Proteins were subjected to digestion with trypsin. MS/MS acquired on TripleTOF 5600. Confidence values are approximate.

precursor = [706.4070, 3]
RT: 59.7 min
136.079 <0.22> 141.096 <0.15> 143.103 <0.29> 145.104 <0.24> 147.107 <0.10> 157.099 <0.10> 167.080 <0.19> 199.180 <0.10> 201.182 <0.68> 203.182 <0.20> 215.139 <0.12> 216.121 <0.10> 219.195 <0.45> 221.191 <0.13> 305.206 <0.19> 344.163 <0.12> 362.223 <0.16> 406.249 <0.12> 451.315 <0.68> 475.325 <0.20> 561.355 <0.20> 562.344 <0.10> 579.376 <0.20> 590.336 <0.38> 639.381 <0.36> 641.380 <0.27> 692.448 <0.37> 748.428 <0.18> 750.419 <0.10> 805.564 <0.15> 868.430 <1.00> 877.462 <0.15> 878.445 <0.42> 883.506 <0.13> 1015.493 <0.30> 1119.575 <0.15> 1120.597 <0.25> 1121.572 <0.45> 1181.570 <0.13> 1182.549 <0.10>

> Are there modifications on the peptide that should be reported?
Yes. The peptide carries the following: an iTRAQ 8-plex tag on the N-terminus and an iTRAQ 8-plex tag on K13.

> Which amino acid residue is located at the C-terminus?
That is lysine (K).

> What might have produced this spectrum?
[iTRAQ8plex]-GIDYDFPSLILQK[iTRAQ8plex]
P(correct): 99%

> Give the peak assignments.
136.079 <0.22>[?] 141.096 <0.15>[?] 143.103 <0.29>[?] 145.104 <0.24>[?] 147.107 <0.10>[?] 157.099 <0.10>[?] 167.080 <0.19>[?] 199.180 <0.10>[?] 201.182 <0.68>[?] 203.182 <0.20>[?] 215.139 <0.12>[?] 216.121 <0.10>[?] 219.195 <0.45>[?] 221.191 <0.13>[?] 305.206 <0.19>[?] 344.163 <0.12>[?] 362.223 <0.16>[?] 406.249 <0.12>[?] 451.315 <0.68>[y1] 475.325 <0.20>[b2] 561.355 <0.20>[?] 562.344 <0.10>[a3] 579.376 <0.20>[y2] 590.336 <0.38>[b3] 639.381 <0.36>[?] 641.380 <0.27>[?] 692.448 <0.37>[y3] 748.428 <0.18>[?] 750.419 <0.10>[?] 805.564 <0.15>[?] 868.430 <1.00>[b5] 877.462 <0.15>[?] 878.445 <0.42>[?] 883.506 <0.13>[?] 1015.493 <0.30>[b6] 1119.575 <0.15>[?] 1120.597 <0.25>[?] 1121.572 <0.45>[?] 1181.570 <0.13>[b8-H2O] 1182.549 <0.10>[?]

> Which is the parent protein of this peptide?
MKI67 FHA domain-interacting nucleolar phosphoprotein (NIFK, Q9BYG3), residues 180 to 192.

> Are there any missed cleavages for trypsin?
It has none.